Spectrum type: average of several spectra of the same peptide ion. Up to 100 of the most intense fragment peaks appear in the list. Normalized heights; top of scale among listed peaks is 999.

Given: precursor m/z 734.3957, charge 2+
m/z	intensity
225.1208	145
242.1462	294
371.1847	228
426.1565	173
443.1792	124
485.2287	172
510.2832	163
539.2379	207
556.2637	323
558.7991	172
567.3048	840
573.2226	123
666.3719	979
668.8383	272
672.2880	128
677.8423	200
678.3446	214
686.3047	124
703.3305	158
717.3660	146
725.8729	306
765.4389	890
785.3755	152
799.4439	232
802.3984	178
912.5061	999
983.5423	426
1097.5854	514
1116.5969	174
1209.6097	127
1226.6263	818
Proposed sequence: LQENAFVVGSYLK (firm)
Modified residues: none
Molecular formula: C68H106N16O20
Calculated mass: 1466.7769 Da
Backbone bonds with an ion: 9 of 12
Identified fragments:
y8	912.5061
y6	666.3719
y7	765.4389
y5	567.3048
y11	1226.6263
y10	1097.5854
y9	983.5423
b5	556.2637
precursor-NH3(2+)	725.8729
b2	242.1462
y12-H2O(2+)	668.8383
b3	371.1847
y12(2+) M+1	678.3446
b5-NH3	539.2379
y12(2+)	677.8423
b7	802.3984
b4	485.2287
y4	510.2832
b6	703.3305
b7-NH3	785.3755
b2-NH3	225.1208
b6-NH3	686.3047
int(QENA)	443.1792

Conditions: Material from Zea mays was analysed. The technique used to fragment the peptides was CID.